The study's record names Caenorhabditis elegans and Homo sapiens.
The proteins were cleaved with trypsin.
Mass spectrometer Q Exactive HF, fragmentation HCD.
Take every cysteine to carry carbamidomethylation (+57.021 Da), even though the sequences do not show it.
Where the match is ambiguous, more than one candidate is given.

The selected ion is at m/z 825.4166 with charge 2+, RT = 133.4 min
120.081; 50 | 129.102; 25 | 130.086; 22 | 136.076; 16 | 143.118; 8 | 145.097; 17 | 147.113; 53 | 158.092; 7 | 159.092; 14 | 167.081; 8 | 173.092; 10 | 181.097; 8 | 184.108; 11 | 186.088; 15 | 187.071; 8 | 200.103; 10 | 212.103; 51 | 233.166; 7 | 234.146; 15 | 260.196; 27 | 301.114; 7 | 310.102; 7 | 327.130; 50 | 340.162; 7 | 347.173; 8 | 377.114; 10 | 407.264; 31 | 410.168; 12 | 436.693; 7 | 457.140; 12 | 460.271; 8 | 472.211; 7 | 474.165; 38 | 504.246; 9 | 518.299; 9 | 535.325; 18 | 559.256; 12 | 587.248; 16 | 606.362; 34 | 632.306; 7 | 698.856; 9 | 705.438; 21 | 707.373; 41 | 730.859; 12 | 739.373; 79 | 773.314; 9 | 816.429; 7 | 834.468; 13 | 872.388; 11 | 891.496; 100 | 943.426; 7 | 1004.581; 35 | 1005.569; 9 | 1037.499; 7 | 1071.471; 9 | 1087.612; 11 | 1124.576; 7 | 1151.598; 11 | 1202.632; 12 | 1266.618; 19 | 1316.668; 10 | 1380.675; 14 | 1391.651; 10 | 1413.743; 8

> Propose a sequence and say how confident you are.
- ATPNDM[Oxidation]IGEVAQFIK (99%)

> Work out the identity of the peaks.
F immonium = 120.081 | y1-H2O = 129.102 | y1-NH3 = 130.086 | a2 = 145.097 | y1 = 147.113 | b2 = 173.092 | PN-CO internal = 184.108 | GE internal = 187.071 | AQ internal = 200.103 | PN internal = 212.103 | y2 = 260.196 | PND internal = 327.130 | AQF internal = 347.173 | NDM[Oxidation] internal = 377.114 | y3 = 407.264 | PNDM[Oxidation] internal = 474.165 | y4-NH3 = 518.299 | y4 = 535.325 | PNDM[Oxidation]I internal = 587.248 | y5 = 606.362 | y6 = 705.438 | y13-CH4SO++ = 707.373 | y13-NH3++ = 730.859 | y13++ = 739.373 | y7 = 834.468 | y8 = 891.496 | y9 = 1004.581 | y10-CH4SO = 1087.612 | y10 = 1151.598 | y12 = 1380.675 | y13-CH4SO = 1413.743

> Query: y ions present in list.
y1, y2, y3, y4, y5, y6, y7, y8, y9, y10, y12 and y13.

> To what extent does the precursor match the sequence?
A theoretical m/z of 825.4138 puts the error at +3.4 ppm.

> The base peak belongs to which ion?
m/z 891.496 represents y8, namely the last 8 residues (GEVAQFIK), charge 1+.